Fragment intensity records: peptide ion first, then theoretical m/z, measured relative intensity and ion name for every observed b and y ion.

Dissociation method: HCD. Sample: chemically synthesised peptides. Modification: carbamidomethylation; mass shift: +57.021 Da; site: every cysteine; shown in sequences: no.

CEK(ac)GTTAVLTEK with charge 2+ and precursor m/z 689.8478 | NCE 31
147.113 13 y1
276.155 12 y2
290.081 31 b2
377.203 40 y3
460.186 51 b3
490.287 36 y4
517.208 5 b4
545.311 11 y10^2
589.356 17 y5
618.255 3 b5
660.393 14 y6
719.303 1 b6
761.440 26 y7
790.340 4 b7
862.488 21 y8
889.408 6 b8
919.509 100 y9
1089.615 54 y10
1218.658 5 y11

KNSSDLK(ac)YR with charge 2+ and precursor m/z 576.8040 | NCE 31
175.119 7 y1
243.145 9 b2
330.177 3 b3
338.182 7 y2
508.288 9 y3
532.236 6 b5
621.372 27 y4
645.320 2 b6
736.399 13 y5
815.426 3 b7
823.431 22 y6
910.463 70 y7
978.489 1 b8
1024.506 100 y8

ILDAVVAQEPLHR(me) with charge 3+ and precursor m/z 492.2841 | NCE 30
189.135 16 y1
227.175 24 b2
268.669 7 y4^2
326.194 7 y2
342.202 12 b3
397.219 5 y6^2
413.239 4 b4
432.738 21 y7^2
439.278 3 y3
482.272 29 y8^2
512.308 2 b5
531.806 9 y9^2
536.330 80 y4
567.325 7 y10^2
611.376 1 b6
624.838 20 y11^2
665.373 36 y5
681.380 8 y12^2
793.432 48 y6
864.469 100 y7
963.537 53 y8
1062.605 3 y9

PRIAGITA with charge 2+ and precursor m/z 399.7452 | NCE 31
191.103 63 y2
248.156 2 b5^2
254.161 11 b2
355.221 7 b7^2
367.245 2 b3
438.282 8 b4
495.304 100 b5
608.388 91 b6
709.436 7 b7

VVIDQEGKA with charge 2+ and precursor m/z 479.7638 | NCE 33
199.144 47 b2
218.150 8 y2
275.171 18 y3
380.695 3 y7^2
404.214 12 y4
532.273 17 y5
647.299 47 y6
760.384 100 y7
859.452 22 y8

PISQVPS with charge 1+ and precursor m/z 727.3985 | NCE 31
203.103 24 y2
211.144 21 b2
298.176 20 b3
302.171 4 y3
426.235 100 b4
525.303 60 b5
622.356 2 b6

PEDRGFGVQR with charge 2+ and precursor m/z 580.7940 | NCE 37
175.119 77 y1
227.103 16 b2
303.178 5 y2
342.130 5 b3
380.175 9 b7^2
410.233 83 y7^2
459.267 15 y4
467.746 100 y8^2
493.738 5 b9^2
498.231 13 b4
532.268 8 y9^2
555.252 5 b5
606.336 11 y5
663.357 54 y6
759.342 22 b7
858.410 31 b8
986.469 21 b9

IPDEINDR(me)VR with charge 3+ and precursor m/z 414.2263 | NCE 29
175.119 5 y1
211.144 1 b2
222.656 6 y3^2
274.187 1 y2
337.191 1 y5^2
393.733 8 y6^2
444.304 5 y3
458.254 40 y7^2
515.767 69 y8^2
564.294 100 y9^2

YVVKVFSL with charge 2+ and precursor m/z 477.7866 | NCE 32
132.102 39 y1
219.134 29 y2
263.139 47 b2
362.207 6 b3
366.202 9 y3
465.271 8 y4
589.371 13 b5
593.366 30 y5
692.434 100 y6
736.439 5 b6
791.503 17 y7
823.471 6 b7

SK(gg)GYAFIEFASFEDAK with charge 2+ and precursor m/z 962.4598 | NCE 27
147.113 12 y1
218.150 29 y2
330.177 62 b2
333.177 16 y3
387.199 33 b3
462.219 14 y4
550.262 36 b4
609.288 20 y5
621.299 48 b5
696.320 45 y6
767.357 37 y7
768.367 53 b6
769.364 17 y13^2
881.452 34 b7
914.425 55 y8
918.944 10 y15^2
1010.494 21 b8
1043.468 87 y9
1156.552 80 y10
1157.563 52 b9
1228.600 13 b10
1303.620 79 y11
1315.632 7 b11
1374.658 77 y12
1537.721 21 y13
1594.742 100 y14

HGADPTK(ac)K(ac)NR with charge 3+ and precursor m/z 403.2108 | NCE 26
175.119 14 y1
195.088 6 b2
230.137 6 y3^2
239.606 2 b5^2
266.125 3 b3
289.162 27 y2
315.190 14 y4^2
381.152 100 b4
414.240 10 y6^2
459.267 77 y3
478.204 13 b5
629.373 73 y4
730.421 13 y5
749.358 2 b7